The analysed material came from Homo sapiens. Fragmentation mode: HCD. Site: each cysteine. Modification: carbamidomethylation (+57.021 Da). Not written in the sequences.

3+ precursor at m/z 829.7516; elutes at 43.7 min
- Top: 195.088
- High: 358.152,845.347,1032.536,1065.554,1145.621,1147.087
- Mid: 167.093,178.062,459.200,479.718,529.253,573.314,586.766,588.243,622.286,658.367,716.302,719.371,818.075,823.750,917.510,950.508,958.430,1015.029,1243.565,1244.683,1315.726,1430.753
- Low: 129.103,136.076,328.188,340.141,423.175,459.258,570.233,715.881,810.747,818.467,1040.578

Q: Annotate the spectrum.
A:
m/z 719.371: y6
m/z 917.510: y8
m/z 459.258: y8++
m/z 1032.536: y9
m/z 1145.621: y10
m/z 573.314: y10++
m/z 1244.683: y11
m/z 1315.726: y12
m/z 658.367: y12++
m/z 1430.753: y13
m/z 715.881: y13++
m/z 950.508: y18++
m/z 1015.029: y19++
m/z 1065.554: y20++
m/z 1147.087: y21++
m/z 810.747: y22+++
m/z 195.088: b2
m/z 358.152: b3
m/z 459.200: b4
m/z 588.243: b5
m/z 716.302: b7
m/z 845.347: b8
m/z 423.175: b8++
m/z 958.430: b9
m/z 479.718: b9++
m/z 529.253: b10++
m/z 586.766: b11++
m/z 1243.565: b12
m/z 622.286: b12++
m/z 340.141: b3-H2O
m/z 570.233: b5-H2O
m/z 167.093: a2
m/z 823.750: prec-H2O+++
m/z 328.188: internal LVD
m/z 136.076: imm Y

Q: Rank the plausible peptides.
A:
1. GHYTEGAELVDAVLDVVRKEAES: 99%